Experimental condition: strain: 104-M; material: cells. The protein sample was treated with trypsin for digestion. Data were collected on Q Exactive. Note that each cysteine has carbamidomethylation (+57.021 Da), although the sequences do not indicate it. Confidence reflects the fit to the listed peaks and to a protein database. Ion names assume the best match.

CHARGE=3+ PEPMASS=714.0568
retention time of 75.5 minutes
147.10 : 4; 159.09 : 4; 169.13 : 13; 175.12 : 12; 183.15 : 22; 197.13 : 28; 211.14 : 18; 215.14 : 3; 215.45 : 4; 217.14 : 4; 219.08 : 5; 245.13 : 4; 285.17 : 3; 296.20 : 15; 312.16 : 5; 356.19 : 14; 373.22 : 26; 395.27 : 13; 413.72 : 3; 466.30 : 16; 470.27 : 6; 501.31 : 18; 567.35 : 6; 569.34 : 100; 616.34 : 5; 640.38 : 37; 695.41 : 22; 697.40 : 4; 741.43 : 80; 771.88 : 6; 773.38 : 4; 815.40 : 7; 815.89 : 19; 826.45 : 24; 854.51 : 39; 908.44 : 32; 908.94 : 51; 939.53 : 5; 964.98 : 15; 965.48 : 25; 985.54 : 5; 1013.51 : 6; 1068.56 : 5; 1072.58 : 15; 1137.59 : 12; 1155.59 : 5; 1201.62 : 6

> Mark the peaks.
y1 175.12, y3 373.22, y5 569.34, y5++ 285.17, y6 640.38, y7 741.43, y8 854.51, y9 985.54, y10 1072.58, y11 1201.62, b2 197.13, b3 296.20, b4 395.27, b5 466.30, b6 567.35, b7 695.41, b8 826.45, b9 939.53, b10 1068.56, b11 1155.59, y3-NH3 356.19, b11-H2O 1137.59, a2 169.13, internal IT 215.14, internal ML-CO 217.14, internal SM 219.08, internal ML 245.13

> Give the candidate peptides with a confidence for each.
PVVVATQMLESMITAPVPTR - 0.99

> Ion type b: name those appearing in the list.
b2, b3, b4, b5, b6, b7, b8, b9, b10 and b11.

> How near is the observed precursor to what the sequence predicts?
m/z calculated: 714.0550. Resulting error: +2.5 ppm.

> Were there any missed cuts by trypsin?
Zero.